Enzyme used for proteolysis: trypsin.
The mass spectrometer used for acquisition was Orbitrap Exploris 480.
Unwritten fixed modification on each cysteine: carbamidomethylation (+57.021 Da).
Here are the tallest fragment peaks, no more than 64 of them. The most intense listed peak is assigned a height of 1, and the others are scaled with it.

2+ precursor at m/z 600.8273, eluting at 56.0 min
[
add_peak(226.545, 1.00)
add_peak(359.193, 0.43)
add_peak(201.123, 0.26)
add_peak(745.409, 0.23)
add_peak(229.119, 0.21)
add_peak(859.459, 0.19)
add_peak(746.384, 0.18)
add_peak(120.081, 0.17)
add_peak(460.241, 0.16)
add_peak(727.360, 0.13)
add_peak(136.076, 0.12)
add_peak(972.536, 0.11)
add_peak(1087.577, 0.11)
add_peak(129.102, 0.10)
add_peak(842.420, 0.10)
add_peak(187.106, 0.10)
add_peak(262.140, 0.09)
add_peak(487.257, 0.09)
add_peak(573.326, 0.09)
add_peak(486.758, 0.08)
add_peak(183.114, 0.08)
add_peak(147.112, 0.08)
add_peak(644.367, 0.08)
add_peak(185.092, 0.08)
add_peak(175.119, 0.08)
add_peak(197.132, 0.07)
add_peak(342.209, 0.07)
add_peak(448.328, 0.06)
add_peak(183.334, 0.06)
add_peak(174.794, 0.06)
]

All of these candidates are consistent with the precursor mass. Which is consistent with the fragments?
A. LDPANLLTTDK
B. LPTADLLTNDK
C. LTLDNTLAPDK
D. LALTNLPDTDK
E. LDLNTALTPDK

Candidate E. The b and y ion matches total 5 for A, 3 for B, 5 for C, 3 for D and 12 for E.

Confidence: very high
Fragment annotation:
  129.102 y1-H2O
  147.112 y1
  201.123 a2
  229.119 b2
  262.140 y2
  342.209 b3
  359.193 y3
  460.241 y4
  573.326 y5
  644.367 y6
  745.409 y7
  842.420 y8-NH3
  859.459 y8
  972.536 y9
  1087.577 y10